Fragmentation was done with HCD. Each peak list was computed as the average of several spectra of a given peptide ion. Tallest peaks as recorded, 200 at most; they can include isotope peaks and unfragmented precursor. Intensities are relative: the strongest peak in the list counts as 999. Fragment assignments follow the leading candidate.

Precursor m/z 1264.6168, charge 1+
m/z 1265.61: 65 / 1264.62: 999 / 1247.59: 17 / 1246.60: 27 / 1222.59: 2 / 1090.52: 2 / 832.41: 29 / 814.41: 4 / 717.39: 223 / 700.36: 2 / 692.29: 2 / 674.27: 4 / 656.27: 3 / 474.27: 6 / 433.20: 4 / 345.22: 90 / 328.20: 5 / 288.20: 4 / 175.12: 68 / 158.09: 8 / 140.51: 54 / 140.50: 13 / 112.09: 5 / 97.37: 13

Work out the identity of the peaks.
y1 = 175.12 | y2 = 288.20 | y3 = 345.22 | y4 = 474.27 | y7 = 717.39 | y8 = 832.41 | b4 = 433.20 | b7 = 692.29 | y7-NH3 = 700.36 | y8-H2O = 814.41 | b7-H2O = 674.27 | prec-H2O = 1246.60 | prec-NH3 = 1247.59 | prec = 1264.62 | R-NH3 immonium = 112.09 | prec iso1 = 1265.61

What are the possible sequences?
FGVEDGSVEGLR
Probability correct: 99%
Close rivals: nothing close

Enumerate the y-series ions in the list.
y1, y2, y3, y4, y7 and y8.

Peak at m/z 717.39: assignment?
m/z 717.39 is assigned as y7, that is, the last 7 residues (GSVEGLR), charge 1+.

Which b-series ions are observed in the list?
b4 and b7.